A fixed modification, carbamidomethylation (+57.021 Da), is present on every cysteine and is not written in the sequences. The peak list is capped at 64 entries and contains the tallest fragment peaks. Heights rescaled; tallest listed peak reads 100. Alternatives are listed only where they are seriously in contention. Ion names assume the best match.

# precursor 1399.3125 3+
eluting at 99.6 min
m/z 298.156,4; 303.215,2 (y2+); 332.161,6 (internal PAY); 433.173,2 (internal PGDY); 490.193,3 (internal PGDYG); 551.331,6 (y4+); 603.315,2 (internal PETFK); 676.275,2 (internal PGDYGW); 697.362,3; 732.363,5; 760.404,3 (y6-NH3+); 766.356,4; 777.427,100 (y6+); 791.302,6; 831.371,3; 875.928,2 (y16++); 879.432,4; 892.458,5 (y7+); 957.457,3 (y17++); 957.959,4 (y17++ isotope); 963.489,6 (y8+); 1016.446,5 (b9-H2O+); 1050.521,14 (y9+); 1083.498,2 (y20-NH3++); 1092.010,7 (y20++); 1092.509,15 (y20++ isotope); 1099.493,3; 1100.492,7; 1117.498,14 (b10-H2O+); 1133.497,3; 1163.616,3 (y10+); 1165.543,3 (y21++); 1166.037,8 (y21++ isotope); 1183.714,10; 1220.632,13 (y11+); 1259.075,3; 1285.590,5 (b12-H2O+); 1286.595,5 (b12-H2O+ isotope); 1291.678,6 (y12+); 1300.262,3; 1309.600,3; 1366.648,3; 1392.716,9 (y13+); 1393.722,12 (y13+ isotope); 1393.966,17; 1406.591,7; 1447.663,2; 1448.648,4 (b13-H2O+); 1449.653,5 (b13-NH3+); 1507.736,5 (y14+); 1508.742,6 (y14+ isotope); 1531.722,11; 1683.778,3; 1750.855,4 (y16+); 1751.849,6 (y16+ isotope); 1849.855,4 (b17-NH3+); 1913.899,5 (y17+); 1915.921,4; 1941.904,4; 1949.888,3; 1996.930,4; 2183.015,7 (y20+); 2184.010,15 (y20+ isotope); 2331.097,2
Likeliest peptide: WLGPYSENSTPAYLTGEFPGDYGWDTAGLSADPETFKR
Confidence in the match: 0.90
Modified residues: none
Chemical formula: C192H267N45O62
Monoisotopic mass: 4194.9123 Da
Explained intensity: 73%
Bond coverage: 15 of 37
Residues whose order the peaks leave open: W1-E17, P19-D21, G23-W24, P33-E34, T35-F36, K37-R38

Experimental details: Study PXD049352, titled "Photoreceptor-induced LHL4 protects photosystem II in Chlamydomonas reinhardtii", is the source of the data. Species: Chlamydomonas reinhardtii. Protein digestion was performed with trypsin. Data acquired on Orbitrap Exploris 480.